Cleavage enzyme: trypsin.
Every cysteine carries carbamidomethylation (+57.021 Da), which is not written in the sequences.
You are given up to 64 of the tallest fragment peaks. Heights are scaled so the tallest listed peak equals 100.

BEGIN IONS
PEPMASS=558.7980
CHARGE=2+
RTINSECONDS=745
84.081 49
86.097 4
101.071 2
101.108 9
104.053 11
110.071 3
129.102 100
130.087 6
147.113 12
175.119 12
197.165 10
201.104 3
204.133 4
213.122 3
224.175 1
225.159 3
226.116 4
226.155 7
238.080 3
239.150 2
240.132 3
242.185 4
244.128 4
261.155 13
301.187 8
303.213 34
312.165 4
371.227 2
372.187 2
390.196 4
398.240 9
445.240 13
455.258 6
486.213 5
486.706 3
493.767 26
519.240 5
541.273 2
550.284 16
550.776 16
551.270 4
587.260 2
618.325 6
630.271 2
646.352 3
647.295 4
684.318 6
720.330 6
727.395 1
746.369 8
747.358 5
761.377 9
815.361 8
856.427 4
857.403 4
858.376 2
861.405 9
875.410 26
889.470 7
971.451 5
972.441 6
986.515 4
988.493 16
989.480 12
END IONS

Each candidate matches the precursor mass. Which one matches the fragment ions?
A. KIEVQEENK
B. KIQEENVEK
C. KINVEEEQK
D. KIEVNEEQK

A, which is KIEVQEENK.

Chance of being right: 0.99
Explained peaks: y1 +K = 147.113, y2 +N = 261.155, y3 +E = 390.196, y4 +E = 519.240, y5 +Q = 647.295, y6 +V = 746.369, y7 +E = 875.410, y8 +I = 988.493, b2 +KI = 242.185, b3 +E = 371.227, b6 +VQE = 727.395, b7 +E = 856.427, y1-H2O = 129.102, y1-NH3 = 130.087, y2-NH3 = 244.128, y3-H2O = 372.187, y5-NH3 = 630.271, y7-H2O = 857.403, y7-NH3 = 858.376, y8-NH3 = 971.451, b2-H2O = 224.175, b2-NH3 = 225.159, a1 = 101.108, precursor-NH3++ = 550.284, imm K-NH3 = 84.081, imm L/I = 86.097, imm Q = 101.071
Another precursor seems to contribute: KQNEYGPPGK/2 at m/z 559.28, with y2 = 204.133, y3 = 301.187, y4 = 398.240, y5 = 455.258, y6 = 618.325, b6 = 720.330, y8 = 861.405